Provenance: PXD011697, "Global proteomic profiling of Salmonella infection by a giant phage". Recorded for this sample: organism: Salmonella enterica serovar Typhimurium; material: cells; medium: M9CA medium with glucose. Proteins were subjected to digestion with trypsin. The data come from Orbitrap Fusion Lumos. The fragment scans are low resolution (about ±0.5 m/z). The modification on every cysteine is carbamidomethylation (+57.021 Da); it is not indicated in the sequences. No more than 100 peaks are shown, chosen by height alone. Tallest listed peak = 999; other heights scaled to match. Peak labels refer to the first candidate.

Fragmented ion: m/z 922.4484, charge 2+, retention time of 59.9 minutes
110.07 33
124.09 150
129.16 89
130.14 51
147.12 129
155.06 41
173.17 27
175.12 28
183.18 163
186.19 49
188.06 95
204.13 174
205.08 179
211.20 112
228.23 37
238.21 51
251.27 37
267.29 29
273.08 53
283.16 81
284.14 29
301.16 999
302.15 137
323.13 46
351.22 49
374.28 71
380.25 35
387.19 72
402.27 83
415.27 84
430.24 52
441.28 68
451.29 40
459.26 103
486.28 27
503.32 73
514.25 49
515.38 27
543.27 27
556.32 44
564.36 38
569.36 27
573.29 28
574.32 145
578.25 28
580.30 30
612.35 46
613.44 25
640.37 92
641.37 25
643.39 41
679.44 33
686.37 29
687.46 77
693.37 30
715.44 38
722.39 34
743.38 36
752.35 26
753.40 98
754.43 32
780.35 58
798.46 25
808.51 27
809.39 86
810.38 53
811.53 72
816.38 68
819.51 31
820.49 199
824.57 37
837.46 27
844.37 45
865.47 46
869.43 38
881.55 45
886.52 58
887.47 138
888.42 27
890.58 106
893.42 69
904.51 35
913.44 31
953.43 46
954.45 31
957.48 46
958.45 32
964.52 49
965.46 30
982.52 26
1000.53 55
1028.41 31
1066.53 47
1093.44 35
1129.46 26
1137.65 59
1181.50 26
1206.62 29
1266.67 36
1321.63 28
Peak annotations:
mz,ion
301.16,y3
820.49,y15 2+
205.08,b2
204.13,y2
574.32,y6
887.47,y9
302.15,b3
147.12,y1
459.26,y5
188.06,b2-NH3
129.16,y1-H2O
415.27,b4
402.27,y4
283.16,y3-H2O
687.46,y7
387.19,a4
441.28,y5-H2O
1137.65,y11
186.19,y2-H2O
957.48,b8
844.37,b7
556.32,y6-H2O
869.43,y9-H2O
1266.67,y12
110.07,immonium H
958.45,b8 isotope
1028.41,b9
578.25,b5
569.36,y11 2+
888.42,y9 isotope
982.52,y10-H2O
798.46,y8-H2O
Interpretation: GM[+15.9949]PLYEHIAELN[+0.9840]GTPGK
Reliability: 98%
Mods: oxidation on M2 and deamidation on N12; Monoisotopic mass: 1842.8822 Da; Explained intensity: 51%; Backbone bonds with an ion: 15 of 16; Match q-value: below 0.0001; Order not fixed by the main ion series: G1-M2